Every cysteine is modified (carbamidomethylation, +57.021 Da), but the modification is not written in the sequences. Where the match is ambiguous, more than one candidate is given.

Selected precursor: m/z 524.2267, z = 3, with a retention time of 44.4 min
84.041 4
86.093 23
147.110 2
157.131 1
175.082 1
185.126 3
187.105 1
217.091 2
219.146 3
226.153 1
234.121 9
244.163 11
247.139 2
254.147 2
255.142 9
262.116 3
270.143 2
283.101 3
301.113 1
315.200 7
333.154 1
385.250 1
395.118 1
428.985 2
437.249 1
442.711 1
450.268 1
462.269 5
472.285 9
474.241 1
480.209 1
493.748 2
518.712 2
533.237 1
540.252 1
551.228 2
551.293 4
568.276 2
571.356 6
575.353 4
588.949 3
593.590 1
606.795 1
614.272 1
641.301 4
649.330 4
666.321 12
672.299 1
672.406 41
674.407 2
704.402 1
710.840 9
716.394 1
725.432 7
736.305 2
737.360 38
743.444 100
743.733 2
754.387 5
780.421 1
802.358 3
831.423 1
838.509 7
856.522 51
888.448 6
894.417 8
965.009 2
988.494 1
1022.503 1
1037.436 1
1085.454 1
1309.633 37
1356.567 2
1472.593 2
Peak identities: y4 (551.23) | y8 (1085.45) | y10^2 +AA (614.27) | y11 +E (1356.57) | b7 (736.31) | a2 (187.11)
Candidate: VDEAASYFHCTDR
Conf.: 0.90
Theoretical neutral mass: 1569.6518 Da
Mass error: +4.1 ppm
Bond coverage: 5 of 12

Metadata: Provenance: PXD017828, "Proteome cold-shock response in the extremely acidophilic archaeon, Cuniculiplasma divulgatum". In terms of species, the sample is from Cuniculiplasma divulgatum. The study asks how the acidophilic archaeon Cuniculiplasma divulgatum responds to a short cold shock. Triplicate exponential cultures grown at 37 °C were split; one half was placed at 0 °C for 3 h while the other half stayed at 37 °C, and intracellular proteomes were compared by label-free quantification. Sample details: strain: S5 (JCM 30642T); material: cells; medium: modified DSMZ medium 88. Proteolysis: trypsin.